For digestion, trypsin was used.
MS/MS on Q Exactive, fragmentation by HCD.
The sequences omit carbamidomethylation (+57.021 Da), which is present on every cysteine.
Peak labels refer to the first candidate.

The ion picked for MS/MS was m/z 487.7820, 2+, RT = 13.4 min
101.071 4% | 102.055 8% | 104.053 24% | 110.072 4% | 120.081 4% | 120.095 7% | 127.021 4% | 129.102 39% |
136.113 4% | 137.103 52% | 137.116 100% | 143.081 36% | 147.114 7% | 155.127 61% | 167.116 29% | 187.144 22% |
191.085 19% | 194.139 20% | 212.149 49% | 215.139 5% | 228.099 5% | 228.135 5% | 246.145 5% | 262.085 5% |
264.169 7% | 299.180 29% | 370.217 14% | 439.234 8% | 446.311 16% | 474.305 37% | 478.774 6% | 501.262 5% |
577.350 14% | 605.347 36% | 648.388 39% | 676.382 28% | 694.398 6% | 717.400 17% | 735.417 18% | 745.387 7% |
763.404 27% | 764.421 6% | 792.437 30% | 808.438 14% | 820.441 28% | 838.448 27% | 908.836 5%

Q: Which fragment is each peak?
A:
104.05	M immonium
137.12	y1-H2O
155.13	y1
194.14	y2-H2O
212.15	y2
264.17	b2
299.18	y3
370.22	y4
439.23	int. PPLM
446.31	a4
474.31	b4
478.77	prec-H2O^2
501.26	y5
577.35	a5
605.35	b5
648.39	a6
676.38	b6
792.44	a8
808.44	y8
820.44	b8

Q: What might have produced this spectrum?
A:
1) R(+10.01)PPLMASGK(+8.01) [99%]

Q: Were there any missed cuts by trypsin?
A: There are none.

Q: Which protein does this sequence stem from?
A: DNA-directed RNA polymerase I subunit RPA1 (POLR1A, O95602), residues 925 to 933.

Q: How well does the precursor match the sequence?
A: Expected m/z 487.7822; deviation -0.4 ppm.

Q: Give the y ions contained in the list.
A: y1, y2, y3, y4, y5 and y8.